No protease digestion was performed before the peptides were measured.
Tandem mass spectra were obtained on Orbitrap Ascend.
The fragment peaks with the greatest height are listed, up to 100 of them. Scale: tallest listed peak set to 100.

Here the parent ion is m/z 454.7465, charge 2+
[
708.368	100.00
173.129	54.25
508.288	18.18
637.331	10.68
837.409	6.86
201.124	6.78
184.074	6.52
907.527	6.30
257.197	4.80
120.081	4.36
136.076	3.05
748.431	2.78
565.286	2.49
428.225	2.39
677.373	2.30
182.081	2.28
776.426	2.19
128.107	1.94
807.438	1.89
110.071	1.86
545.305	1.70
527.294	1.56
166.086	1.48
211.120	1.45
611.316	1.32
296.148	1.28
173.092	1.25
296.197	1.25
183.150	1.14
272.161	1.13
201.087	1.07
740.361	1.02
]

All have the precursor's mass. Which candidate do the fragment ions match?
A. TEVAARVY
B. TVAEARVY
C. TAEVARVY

B; TVAEARVY.

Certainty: 85%
Not ruled out: SLAEGRLY, probability 10%
Interpreted peaks under the best match:
y1	182.081
y4	508.288
y5	637.331
y6	708.368
y7	807.438
b2	201.124
b3	272.161
b6-NH3	611.316
a2	173.129
int. AE-CO	173.092
int. AE	201.087
int. AEAR	428.225
immonium Y	136.076